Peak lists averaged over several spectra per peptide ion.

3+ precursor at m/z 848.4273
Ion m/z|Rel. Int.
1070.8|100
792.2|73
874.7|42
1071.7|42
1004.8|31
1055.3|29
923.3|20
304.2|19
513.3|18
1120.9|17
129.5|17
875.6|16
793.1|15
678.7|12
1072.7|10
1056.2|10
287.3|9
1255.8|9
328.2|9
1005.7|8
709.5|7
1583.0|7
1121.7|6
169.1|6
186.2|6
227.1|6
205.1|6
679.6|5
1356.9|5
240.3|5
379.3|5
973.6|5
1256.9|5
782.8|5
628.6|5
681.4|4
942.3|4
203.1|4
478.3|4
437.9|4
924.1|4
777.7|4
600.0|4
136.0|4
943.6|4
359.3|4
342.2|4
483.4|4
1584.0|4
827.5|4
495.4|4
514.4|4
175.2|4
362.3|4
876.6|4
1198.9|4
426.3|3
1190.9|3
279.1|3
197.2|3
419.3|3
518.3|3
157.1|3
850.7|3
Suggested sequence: VGM[Oxidation]MTYFDPETGKPVPVTVVGFR
Confidence: 0.98
Modifications: oxidation on M3; Molecular formula: C116H179N27O33S2; Cleavages seen: 15 of 22
Marked peaks: y1 175.2; b3-NH3 287.3; b3 304.2; y3-NH3 362.3; y3 379.3; y8^2+ 437.9; y4 478.3; b5-H2O 518.3; y11^2+ 600.0; y12^2+ 628.6; y13^2+ or y6 678.7; b6-H2O 681.4; y7 777.7; y15^2+ 792.2; y8 874.7; y8 isotope 875.6; y17^2+ 923.3; b8-H2O 943.6; y9 973.6; y18^2+ 1004.8; y19^2+ 1055.3; y10 1070.8; y10 isotope 1071.7; y20^2+ 1120.9; y11 1198.9; y12 1255.8; y12 isotope 1256.9; y13 1356.9; y15 1583.0; y15 isotope 1584.0

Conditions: Sample: Zea mays. Dissociation method: HCD. Fragment m/z values are accurate only to about 0.5.